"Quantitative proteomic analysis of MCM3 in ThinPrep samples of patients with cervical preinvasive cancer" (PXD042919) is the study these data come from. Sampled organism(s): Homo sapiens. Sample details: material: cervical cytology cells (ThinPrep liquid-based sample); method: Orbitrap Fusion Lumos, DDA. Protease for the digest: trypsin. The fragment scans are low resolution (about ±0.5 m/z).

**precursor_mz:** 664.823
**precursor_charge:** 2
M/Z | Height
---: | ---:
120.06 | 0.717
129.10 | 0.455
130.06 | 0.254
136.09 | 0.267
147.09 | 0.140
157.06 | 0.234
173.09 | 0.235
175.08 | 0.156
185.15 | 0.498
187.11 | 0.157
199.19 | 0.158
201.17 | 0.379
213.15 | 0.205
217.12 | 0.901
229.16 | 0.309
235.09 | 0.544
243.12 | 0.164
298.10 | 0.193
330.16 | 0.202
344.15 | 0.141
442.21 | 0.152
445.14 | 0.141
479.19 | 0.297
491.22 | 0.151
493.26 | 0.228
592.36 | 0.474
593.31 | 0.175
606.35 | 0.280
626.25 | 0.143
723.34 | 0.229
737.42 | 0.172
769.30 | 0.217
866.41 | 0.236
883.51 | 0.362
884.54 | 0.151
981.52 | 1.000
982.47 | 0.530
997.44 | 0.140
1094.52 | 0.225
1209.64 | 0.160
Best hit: ELSDMDYLKSK
Confidence: 70%
Alternatives: none
Measured neutral mass: 1327.631 Da
Fragment assignments: {"129.10": "y_1-H2O", "136.09": "imm Y", "147.09": "y_1", "217.12": "y_2-NH3", "243.12": "b_2", "330.16": "b_3", "344.15": "y_3-H2O", "445.14": "b_4", "866.41": "y_7-H2O"}